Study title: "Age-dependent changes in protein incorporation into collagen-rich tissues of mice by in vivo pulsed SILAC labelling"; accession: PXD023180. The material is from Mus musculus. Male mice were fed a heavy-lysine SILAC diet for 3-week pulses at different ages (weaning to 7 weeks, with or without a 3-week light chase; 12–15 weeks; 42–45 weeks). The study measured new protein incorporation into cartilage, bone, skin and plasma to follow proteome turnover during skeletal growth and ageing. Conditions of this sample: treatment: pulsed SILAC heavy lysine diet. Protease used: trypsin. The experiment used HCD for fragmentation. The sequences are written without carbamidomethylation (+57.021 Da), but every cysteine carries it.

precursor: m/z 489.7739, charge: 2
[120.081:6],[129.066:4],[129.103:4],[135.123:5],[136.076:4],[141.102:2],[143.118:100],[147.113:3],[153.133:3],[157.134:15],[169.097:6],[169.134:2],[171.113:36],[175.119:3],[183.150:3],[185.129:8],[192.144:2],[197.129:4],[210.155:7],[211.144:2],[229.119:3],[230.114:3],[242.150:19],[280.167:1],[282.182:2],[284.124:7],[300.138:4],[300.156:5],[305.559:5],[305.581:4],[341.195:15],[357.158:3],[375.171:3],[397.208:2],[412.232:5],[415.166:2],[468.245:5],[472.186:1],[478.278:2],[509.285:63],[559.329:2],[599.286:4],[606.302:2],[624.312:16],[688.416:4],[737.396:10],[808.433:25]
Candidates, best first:
1. GIALDPAMGK[Label:13C(6)], 0.99
Matched intensity: 84%
Species: Mus musculus
Observed mass: 977.533 Da
Residues the ladder does not order: G1-I2
Ions assigned:
[120.081:6] unknown,[129.066:4] unknown,[129.103:4] unknown,[135.123:5] y1-H2O,[136.076:4] unknown,[141.102:2] internal PA-CO,[143.118:100] a2,[147.113:3] unknown,[153.133:3] y1,[157.134:15] internal IA-CO,[169.097:6] internal PA,[169.134:2] unknown,[171.113:36] b2,[175.119:3] unknown,[183.150:3] unknown,[185.129:8] internal IA,[192.144:2] y2-H2O,[197.129:4] unknown,[210.155:7] y2,[211.144:2] unknown,[229.119:3] internal LD,[230.114:3] unknown,[242.150:19] b3,[280.167:1] unknown,[282.182:2] unknown,[284.124:7] internal DPA,[300.138:4] internal PAM,[300.156:5] internal ALD,[305.559:5] unknown,[305.581:4] unknown,[341.195:15] y3,[357.158:3] internal PAMG,[375.171:3] unknown,[397.208:2] internal ALDP,[412.232:5] y4,[415.166:2] internal DPAM,[468.245:5] unknown,[472.186:1] unknown,[478.278:2] unknown,[509.285:63] y5,[559.329:2] unknown,[599.286:4] unknown,[606.302:2] y6-H2O,[624.312:16] y6,[688.416:4] unknown,[737.396:10] y7,[808.433:25] y8